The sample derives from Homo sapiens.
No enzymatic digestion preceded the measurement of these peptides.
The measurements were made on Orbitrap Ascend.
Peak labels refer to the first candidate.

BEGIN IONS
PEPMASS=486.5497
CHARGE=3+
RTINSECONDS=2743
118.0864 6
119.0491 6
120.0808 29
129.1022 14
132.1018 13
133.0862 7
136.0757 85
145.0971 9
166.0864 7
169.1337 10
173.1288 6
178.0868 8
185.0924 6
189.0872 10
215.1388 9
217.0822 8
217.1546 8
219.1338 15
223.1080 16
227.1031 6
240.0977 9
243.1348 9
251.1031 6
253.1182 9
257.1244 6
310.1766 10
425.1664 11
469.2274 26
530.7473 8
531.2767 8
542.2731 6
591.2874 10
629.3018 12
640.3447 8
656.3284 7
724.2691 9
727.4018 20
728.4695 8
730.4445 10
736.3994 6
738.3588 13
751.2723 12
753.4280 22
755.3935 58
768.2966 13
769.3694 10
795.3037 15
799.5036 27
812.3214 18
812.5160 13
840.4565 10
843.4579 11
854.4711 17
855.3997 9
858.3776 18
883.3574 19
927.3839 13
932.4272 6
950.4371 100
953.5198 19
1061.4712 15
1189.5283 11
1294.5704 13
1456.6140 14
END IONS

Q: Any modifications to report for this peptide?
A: Modifications to report: none.

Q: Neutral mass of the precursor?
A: 1456.627 Da = 3 × (m/z − 1.00728).

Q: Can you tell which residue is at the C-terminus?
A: Tyrosine, i.e. Y.

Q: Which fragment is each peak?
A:
F immonium: 120.0808
Y immonium: 136.0757
a2: 223.1080
b2: 251.1031
y2: 310.1766
y9-18(2+): 530.7473
y5: 591.2874
y6: 738.3588
y8-18: 932.4272
y8: 950.4371
y9-17: 1061.4712
y10-18: 1189.5283
y11: 1294.5704

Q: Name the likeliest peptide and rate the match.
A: YSEQPDFSGHKY
ID confidence: secure, 99%

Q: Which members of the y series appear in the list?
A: y2, y5, y6, y8 and y11.